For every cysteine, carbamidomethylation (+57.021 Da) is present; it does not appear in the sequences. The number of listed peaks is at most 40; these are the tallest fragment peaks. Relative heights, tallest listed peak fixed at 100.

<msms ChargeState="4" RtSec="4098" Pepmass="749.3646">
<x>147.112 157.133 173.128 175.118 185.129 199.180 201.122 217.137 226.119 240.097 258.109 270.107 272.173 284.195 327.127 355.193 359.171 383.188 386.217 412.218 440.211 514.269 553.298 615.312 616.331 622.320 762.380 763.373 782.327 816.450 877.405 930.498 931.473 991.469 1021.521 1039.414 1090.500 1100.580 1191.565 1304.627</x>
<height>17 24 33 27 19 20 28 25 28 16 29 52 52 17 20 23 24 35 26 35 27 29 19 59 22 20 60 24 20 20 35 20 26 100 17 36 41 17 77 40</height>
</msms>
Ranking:
  MLNYMEQEVIGPDGIITVNDFTQNPR: 0.90
PTMs: none | Monoisotopic mass: 2993.4263 Da | Share of listed intensity explained: 66% | Bond coverage: 14 of 25 | From protein: Ropporin-1A (ROPN1, Q9HAT0) | Protein positions: 183-208 | Residues the ladder does not order: M1-N3, Y4-E6, Q7-E8, V9-I15
Explained peaks:
173.128	int. TV-CO
175.118	y1
201.122	int. TV
217.137	a2
270.107	int. GPD
272.173	y2
284.195	int. GII
327.127	int. GPDG
359.171	b3
383.188	int. IGPD
386.217	y3
514.269	y4
615.312	y5
762.380	y6
782.327	b6
877.405	y7
991.469	y8
1039.414	b8
1090.500	y9
1191.565	y10
1304.627	y11

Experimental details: The material is from Homo sapiens. Proteins were cut into peptides with trypsin. MS instrument: Q Exactive HF.